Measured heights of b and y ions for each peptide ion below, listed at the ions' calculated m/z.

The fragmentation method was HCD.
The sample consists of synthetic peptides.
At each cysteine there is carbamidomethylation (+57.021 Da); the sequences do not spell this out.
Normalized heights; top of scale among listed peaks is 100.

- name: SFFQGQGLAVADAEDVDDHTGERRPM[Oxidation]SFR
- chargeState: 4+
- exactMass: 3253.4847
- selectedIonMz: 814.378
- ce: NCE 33
| Mass | INTENSITY | annotation |
| :--- | :--- | :--- |
| 175.119 | 27 | y1+ |
| 235.108 | 96 | b2+ |
| 322.187 | 9 | y2+ |
| 382.176 | 20 | b3+ |
| 405.208 | 8 | y6++ |
| 409.219 | 8 | y3+ |
| 463.898 | 26 | y11+++ |
| 483.259 | 10 | y7++ |
| 502.241 | 12 | y12+++ |
| 567.256 | 7 | b5+ |
| 573.606 | 7 | y14+++ |
| 626.814 | 10 | y10++ |
| 653.308 | 7 | y5+ |
| 678.641 | 40 | y17+++ |
| 695.344 | 100 | y11++ |
| 740.663 | 34 | y19+++ |
| 752.857 | 53 | y12++ |
| 773.685 | 36 | y20+++ |
| 797.365 | 78 | y21+++ |
| 835.059 | 14 | y22+++ |
| 854.066 | 39 | y23+++ |
| 859.905 | 22 | y14++ |
| 915.760 | 52 | y25+++ |
| 1007.469 | 12 | y27+++ |
| 1017.458 | 27 | y17++ |
| 1110.490 | 33 | y19++ |
| 1160.025 | 12 | y20++ |
| 1195.543 | 19 | y21++ |

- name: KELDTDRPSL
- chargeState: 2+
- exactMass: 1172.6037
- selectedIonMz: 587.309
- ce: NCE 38
| Mass | INTENSITY | annotation |
| :--- | :--- | :--- |
| 132.102 | 1 | y1+ |
| 219.134 | 2 | y2+ |
| 258.145 | 10 | b2+ |
| 316.187 | 20 | y3+ |
| 371.229 | 6 | b3+ |
| 429.719 | 1 | b7++ |
| 472.288 | 35 | y4+ |
| 478.246 | 1 | b8++ |
| 486.256 | 4 | b4+ |
| 521.762 | 1 | b9++ |
| 587.304 | 27 | b5+ |
| 587.315 | 27 | y5+ |
| 688.362 | 66 | y6+ |
| 702.330 | 4 | b6+ |
| 803.389 | 73 | y7+ |
| 858.432 | 2 | b7+ |
| 916.473 | 100 | y8+ |
| 1045.516 | 81 | y9+ |

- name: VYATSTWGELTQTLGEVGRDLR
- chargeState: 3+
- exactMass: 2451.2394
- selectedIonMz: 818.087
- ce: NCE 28
| Mass | INTENSITY | annotation |
| :--- | :--- | :--- |
| 175.119 | 7 | y1+ |
| 263.139 | 30 | b2+ |
| 288.203 | 24 | y2+ |
| 334.176 | 13 | b3+ |
| 435.224 | 5 | b4+ |
| 729.407 | 6 | y13++ |
| 793.928 | 7 | y14++ |
| 809.383 | 10 | b7+ |
| 822.439 | 64 | y15++ |
| 915.479 | 46 | y16++ |
| 966.003 | 34 | y17++ |
| 1009.519 | 42 | y18++ |
| 1060.043 | 56 | y19++ |
| 1095.561 | 100 | y20++ |
| 1177.093 | 12 | y21++ |

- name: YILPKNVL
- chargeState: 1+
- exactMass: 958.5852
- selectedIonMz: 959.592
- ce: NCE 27
| Mass | INTENSITY | annotation |
| :--- | :--- | :--- |
| 277.155 | 6 | b2+ |
| 345.213 | 2 | y3+ |
| 473.308 | 4 | y4+ |
| 570.361 | 100 | y5+ |
| 615.386 | 2 | b5+ |
| 683.445 | 23 | y6+ |
| 729.429 | 11 | b6+ |
| 828.498 | 25 | b7+ |

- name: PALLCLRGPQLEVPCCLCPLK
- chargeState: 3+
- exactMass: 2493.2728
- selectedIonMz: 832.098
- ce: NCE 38
| Mass | INTENSITY | annotation |
| :--- | :--- | :--- |
| 147.113 | 31 | y1+ |
| 169.097 | 100 | b2+ |
| 260.197 | 16 | y2+ |
| 282.181 | 53 | b3+ |
| 357.250 | 52 | y3+ |
| 517.280 | 31 | y4+ |
| 524.243 | 16 | y8++ |
| 553.811 | 15 | b10++ |
| 674.874 | 8 | b12++ |
| 790.395 | 12 | y6+ |
| 824.481 | 6 | b7+ |
| 950.426 | 11 | y7+ |
| 1047.478 | 48 | y8+ |
| 1106.614 | 6 | b10+ |
| 1146.547 | 7 | y9+ |
| 1348.741 | 14 | b12+ |

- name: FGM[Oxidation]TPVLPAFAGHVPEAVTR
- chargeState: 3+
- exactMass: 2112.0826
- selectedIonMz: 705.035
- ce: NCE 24
| Mass | INTENSITY | annotation |
| :--- | :--- | :--- |
| 175.119 | 2 | y1+ |
| 205.097 | 3 | b2+ |
| 352.133 | 18 | b3+ |
| 453.180 | 20 | b4+ |
| 454.751 | 2 | y8++ |
| 518.780 | 1 | y10++ |
| 649.301 | 2 | b6+ |
| 671.834 | 2 | b13++ |
| 672.367 | 20 | y6+ |
| 676.359 | 26 | y13++ |
| 721.368 | 4 | b14++ |
| 732.902 | 13 | y14++ |
| 762.385 | 3 | b7+ |
| 771.436 | 4 | y7+ |
| 782.436 | 5 | y15++ |
| 830.962 | 100 | y16++ |
| 859.438 | 2 | b8+ |
| 881.486 | 26 | y17++ |
| 919.469 | 3 | b18++ |
| 983.514 | 3 | y19++ |
| 1036.553 | 2 | y10+ |
| 1351.712 | 4 | y13+ |

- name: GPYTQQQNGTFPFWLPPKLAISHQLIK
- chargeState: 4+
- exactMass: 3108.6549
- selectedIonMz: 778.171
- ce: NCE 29
| Mass | INTENSITY | annotation |
| :--- | :--- | :--- |
| 147.113 | 6 | y1+ |
| 155.081 | 8 | b2+ |
| 260.197 | 4 | y2+ |
| 318.145 | 10 | b3+ |
| 373.281 | 4 | y3+ |
| 419.193 | 5 | b4+ |
| 448.950 | 5 | y12+++ |
| 501.340 | 3 | y4+ |
| 547.251 | 7 | b5+ |
| 624.395 | 7 | y11++ |
| 630.045 | 47 | y16+++ |
| 638.398 | 2 | y5+ |
| 672.922 | 100 | y12++ |
| 675.310 | 7 | b6+ |
| 679.068 | 11 | y17+++ |
| 725.430 | 6 | y6+ |
| 729.464 | 21 | y13++ |
| 822.503 | 25 | y14++ |
| 838.515 | 3 | y7+ |
| 870.448 | 3 | b23+++ |
| 896.038 | 20 | y15++ |
| 909.552 | 3 | y8+ |
| 917.411 | 4 | b8+ |
| 944.564 | 72 | y16++ |
| 1018.098 | 9 | y17++ |
| 1068.622 | 5 | y18++ |
| 1075.480 | 5 | b10+ |
| 1154.154 | 4 | y20++ |
| 1222.549 | 6 | b11+ |
| 1247.783 | 4 | y11+ |
| 1344.836 | 17 | y12+ |

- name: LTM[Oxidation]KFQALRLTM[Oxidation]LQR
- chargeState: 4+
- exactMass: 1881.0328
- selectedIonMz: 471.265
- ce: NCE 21
| Mass | INTENSITY | annotation |
| :--- | :--- | :--- |
| 175.119 | 1 | y1+ |
| 215.139 | 11 | b2+ |
| 303.178 | 1 | y2+ |
| 319.173 | 1 | b5++ |
| 383.202 | 1 | b6++ |
| 416.262 | 1 | y3+ |
| 418.720 | 1 | b7++ |
| 464.931 | 2 | y11+++ |
| 467.269 | 34 | y7++ |
| 489.600 | 1 | b12+++ |
| 490.269 | 1 | b4+ |
| 507.629 | 4 | y12+++ |
| 523.811 | 3 | y8++ |
| 556.641 | 68 | y13+++ |
| 559.329 | 9 | y9++ |
| 590.324 | 100 | y14+++ |
| 623.358 | 4 | y10++ |
| 660.379 | 1 | b11++ |
| 664.345 | 1 | y5+ |
| 696.893 | 3 | y11++ |
| 760.940 | 2 | y12++ |

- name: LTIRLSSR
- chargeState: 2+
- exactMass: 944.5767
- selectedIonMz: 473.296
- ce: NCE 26
| Mass | INTENSITY | annotation |
| :--- | :--- | :--- |
| 175.119 | 98 | y1+ |
| 215.139 | 100 | b2+ |
| 262.151 | 8 | y2+ |
| 309.688 | 4 | y5++ |
| 349.183 | 24 | y3+ |
| 366.230 | 20 | y6++ |
| 416.754 | 24 | y7++ |
| 462.267 | 75 | y4+ |
| 484.324 | 32 | b4+ |
| 597.408 | 5 | b5+ |
| 684.440 | 19 | b6+ |
| 771.472 | 70 | b7+ |